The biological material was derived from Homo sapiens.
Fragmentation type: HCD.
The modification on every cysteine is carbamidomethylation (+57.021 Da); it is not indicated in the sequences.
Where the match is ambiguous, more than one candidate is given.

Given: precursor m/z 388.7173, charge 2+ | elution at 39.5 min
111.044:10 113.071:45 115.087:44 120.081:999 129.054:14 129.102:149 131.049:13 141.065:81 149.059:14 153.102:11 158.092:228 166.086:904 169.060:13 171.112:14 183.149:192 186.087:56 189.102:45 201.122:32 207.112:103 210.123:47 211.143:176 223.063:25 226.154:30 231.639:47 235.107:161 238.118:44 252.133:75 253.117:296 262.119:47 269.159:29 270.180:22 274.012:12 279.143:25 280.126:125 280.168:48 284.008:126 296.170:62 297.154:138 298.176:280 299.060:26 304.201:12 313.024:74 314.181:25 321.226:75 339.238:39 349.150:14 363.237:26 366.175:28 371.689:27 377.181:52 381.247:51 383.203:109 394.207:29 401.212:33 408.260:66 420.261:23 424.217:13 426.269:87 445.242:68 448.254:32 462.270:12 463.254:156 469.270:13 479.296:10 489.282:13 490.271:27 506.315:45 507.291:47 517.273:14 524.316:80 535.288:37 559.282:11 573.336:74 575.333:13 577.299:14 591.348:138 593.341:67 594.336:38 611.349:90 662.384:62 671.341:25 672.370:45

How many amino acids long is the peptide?
The peptide has 7 residues.

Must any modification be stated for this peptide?
No reportable modification.

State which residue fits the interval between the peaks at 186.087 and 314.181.
The gap equals 128.094 and corresponds to lysine (K), which has a residue mass of 128.095.

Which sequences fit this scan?
NAKPLSF
Estimated probability: 0.95

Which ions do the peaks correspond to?
120.081 is immonium F, 158.092 is a2, 166.086 is y1, 169.060 is b2-17, 183.149 is internal-PL-28, 186.087 is b2, 201.122 is internal-LS, 211.143 is internal-PL, 226.154 is internal-KP, 235.107 is y2-18, 253.117 is y2, 296.170 is b3-18, 297.154 is b3-17, 298.176 is internal-PLS, 314.181 is b3, 339.238 is internal-KPL, 394.207 is b4-17, 426.269 is internal-KPLS, 445.242 is y4-18, 463.254 is y4, 507.291 is b5-17, 524.316 is b5, 573.336 is y5-18, 591.348 is y5, 593.341 is b6-18, 611.349 is b6, 662.384 is y6

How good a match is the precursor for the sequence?
We calculate m/z 388.7187, so the error is -3.6 ppm.